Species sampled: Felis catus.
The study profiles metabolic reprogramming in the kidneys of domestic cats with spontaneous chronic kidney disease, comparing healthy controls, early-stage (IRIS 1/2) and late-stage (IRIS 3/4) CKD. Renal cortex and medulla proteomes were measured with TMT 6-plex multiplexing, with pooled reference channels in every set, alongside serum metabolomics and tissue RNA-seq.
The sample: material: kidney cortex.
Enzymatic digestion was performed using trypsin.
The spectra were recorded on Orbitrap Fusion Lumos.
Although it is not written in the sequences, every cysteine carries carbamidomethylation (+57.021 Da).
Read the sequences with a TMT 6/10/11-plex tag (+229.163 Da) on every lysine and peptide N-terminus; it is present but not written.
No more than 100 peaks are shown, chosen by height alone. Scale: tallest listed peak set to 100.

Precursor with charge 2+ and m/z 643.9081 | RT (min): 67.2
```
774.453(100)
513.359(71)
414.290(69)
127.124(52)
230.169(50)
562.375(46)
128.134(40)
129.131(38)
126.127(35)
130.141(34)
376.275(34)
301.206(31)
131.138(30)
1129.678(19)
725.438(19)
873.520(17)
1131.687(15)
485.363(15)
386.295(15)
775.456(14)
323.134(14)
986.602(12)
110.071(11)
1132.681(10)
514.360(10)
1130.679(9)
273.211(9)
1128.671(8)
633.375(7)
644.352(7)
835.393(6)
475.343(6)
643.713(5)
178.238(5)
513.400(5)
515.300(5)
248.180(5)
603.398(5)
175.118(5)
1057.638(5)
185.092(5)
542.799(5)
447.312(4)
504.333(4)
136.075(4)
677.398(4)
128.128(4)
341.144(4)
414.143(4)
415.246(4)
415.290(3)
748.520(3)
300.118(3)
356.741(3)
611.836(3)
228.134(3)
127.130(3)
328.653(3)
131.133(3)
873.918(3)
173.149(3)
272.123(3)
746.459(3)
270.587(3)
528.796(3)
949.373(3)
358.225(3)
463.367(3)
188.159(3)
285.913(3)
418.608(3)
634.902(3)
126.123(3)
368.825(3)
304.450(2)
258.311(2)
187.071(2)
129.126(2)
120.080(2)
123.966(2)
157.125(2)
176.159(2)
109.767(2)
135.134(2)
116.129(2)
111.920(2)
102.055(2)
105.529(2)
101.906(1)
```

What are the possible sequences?
ALVPDSVK - 0.99

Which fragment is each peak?
m/z 126.12: reporter ion
m/z 126.13: reporter ion
m/z 127.12: reporter ion
m/z 127.13: reporter ion
m/z 128.13: reporter ion
m/z 128.13: reporter ion
m/z 129.13: reporter ion
m/z 129.13: reporter ion
m/z 130.14: reporter ion
m/z 131.13: reporter ion
m/z 131.14: reporter ion
m/z 230.17: tag ion
m/z 273.21: a1
m/z 300.12: internal PDS
m/z 301.21: b1
m/z 376.28: y1
m/z 386.30: a2
m/z 414.29: b2
m/z 415.29: b2 13C
m/z 475.34: y2
m/z 485.36: a3
m/z 513.36: b3
m/z 514.36: b3 13C
m/z 562.38: y3
m/z 634.90: precursor-H2O²⁺
m/z 677.40: y4
m/z 725.44: b5
m/z 774.45: y5
m/z 775.46: y5 13C
m/z 873.52: y6
m/z 986.60: y7

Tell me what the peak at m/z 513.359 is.
The peak at m/z 513.359 comes from b3, that is, the first 3 residues (ALV), charge 1+.

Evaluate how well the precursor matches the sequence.
Calculated m/z: 643.9078; error: +0.4 ppm.